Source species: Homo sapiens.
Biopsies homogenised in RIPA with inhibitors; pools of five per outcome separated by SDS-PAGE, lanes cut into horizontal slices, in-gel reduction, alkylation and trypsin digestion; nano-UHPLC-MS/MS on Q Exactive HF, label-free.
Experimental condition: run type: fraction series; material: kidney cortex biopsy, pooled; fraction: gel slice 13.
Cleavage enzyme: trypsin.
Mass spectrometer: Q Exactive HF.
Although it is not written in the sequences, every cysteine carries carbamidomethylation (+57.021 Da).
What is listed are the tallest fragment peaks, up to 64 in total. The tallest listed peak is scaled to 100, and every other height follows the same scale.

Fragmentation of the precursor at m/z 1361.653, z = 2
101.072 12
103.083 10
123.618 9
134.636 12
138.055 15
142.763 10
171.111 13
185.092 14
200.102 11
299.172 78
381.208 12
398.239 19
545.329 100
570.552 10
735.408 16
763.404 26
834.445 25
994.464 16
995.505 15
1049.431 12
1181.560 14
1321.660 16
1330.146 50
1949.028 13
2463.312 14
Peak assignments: 101.072: immonium Q; 171.111: b2; 185.092: PS internal; 299.172: b3; 381.208: b4-17; 398.239: b4; 545.329: y5; 735.408: a7; 763.404: b7; 834.445: b8; 994.464: b9
Rank 1: GLQVVEHACSVTSLM[Oxidation]MGETMPSITK
P(correct): 40%
Could also be: GLQVVEHACSVTSLMM[Oxidation]GETMPSITK [30%]; GLQVVEHACSVTSLMMGETM[Oxidation]PSITK [15%]
Protein match: Methylmalonate-semialdehyde/malonate-semialdehyde dehydrogenase [acylating], mitochondrial (ALDH6A1, Q02252)
Protein's organism: Homo sapiens